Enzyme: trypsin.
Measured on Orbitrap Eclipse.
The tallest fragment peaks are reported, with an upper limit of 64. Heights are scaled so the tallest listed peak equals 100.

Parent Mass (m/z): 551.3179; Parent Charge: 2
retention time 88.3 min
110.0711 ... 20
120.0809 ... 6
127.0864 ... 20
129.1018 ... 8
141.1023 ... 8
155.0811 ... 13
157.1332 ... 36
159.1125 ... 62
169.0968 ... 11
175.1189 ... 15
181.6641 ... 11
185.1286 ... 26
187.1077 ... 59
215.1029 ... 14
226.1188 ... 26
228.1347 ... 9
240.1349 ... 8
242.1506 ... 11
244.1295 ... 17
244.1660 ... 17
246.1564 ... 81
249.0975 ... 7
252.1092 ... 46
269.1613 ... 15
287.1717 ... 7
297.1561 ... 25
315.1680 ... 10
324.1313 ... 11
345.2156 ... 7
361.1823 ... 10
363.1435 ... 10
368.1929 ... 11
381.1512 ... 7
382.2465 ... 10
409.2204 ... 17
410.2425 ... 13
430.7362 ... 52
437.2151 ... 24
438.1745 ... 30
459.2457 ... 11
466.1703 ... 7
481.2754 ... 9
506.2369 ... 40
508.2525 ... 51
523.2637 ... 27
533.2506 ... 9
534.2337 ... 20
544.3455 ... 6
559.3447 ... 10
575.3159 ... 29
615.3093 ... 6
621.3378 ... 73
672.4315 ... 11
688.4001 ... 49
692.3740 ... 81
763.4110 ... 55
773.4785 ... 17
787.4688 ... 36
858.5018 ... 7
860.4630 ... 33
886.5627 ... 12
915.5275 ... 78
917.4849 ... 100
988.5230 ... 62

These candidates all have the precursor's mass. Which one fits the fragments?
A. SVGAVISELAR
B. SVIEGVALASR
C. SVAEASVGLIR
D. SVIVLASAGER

A, peptide SVGAVISELAR.

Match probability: 99%
Marked peaks: a2 at 159.1125; b2-H2O at 169.0968; y1 at 175.1189; b2 at 187.1077; b3-H2O at 226.1188; internal-VGA at 228.1347; b3 at 244.1295; y2 at 246.1564; a4 at 287.1717; b4-H2O at 297.1561; b4 at 315.1680; y5 at 575.3159; y6 at 688.4001; y7 at 787.4688; y8 at 858.5018; y9 at 915.5275
Likely interfering peptide: IAGPAALFDAR (2+), giving b2 at 185.1286; b3 at 242.1506; y3 at 361.1823; b5 at 410.2425; b6 at 481.2754; y4 at 508.2525; y5 at 621.3378; y6 at 692.3740; y7 at 763.4110; y8 at 860.4630; y9 at 917.4849; y10 at 988.5230